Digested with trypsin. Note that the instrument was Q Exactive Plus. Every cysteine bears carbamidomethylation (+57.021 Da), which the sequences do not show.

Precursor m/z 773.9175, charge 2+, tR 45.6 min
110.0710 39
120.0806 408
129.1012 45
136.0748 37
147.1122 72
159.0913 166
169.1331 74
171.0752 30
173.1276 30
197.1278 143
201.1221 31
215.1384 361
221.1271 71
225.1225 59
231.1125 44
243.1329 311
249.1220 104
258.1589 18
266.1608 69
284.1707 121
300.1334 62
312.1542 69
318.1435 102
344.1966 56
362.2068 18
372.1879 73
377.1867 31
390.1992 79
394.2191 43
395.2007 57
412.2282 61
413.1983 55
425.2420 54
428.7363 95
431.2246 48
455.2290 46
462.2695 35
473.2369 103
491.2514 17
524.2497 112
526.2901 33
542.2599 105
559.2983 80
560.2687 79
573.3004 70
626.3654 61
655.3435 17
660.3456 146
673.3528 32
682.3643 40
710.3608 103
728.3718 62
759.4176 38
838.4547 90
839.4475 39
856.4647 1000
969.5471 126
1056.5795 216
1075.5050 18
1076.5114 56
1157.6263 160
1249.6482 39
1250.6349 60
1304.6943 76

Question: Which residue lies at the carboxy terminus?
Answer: K = lysine.

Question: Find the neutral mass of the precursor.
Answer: 1545.820 Da, found by subtracting 1.00728 from the m/z and multiplying the difference by 2.

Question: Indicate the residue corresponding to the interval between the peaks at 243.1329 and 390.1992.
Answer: The spacing of 147.0663 matches phenylalanine (F), whose residue mass is 147.0684.

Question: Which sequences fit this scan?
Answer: ELFTSLPVTFQHK - 99%

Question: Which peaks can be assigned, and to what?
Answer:
mz,ion
856.4647,y7
120.0806,immonium F
215.1384,a2
243.1329,b2
1056.5795,y9
1157.6263,y10
660.3456,y5
197.1278,PV internal
969.5471,y8
284.1707,y2
249.1220,FT internal
710.3608,PVTFQH internal
473.2369,b4-H2O
428.7363,y7(2+)
838.4547,y7-H2O
559.2983,y4
560.2687,b5-H2O
390.1992,b3
1304.6943,y11
169.1331,PV-CO internal
372.1879,b3-H2O
147.1122,y1
221.1271,FT-CO internal
573.3004,PVTFQ internal
266.1608,y2-H2O
412.2282,y3
225.1225,b2-H2O
395.2007,y3-NH3
129.1012,y1-H2O
231.1125,FT-H2O internal
394.2191,y3-H2O
110.0710,immonium H
759.4176,y6
673.3528,b6-H2O
201.1221,SL internal
173.1276,SL-CO internal
362.2068,a3
491.2514,b4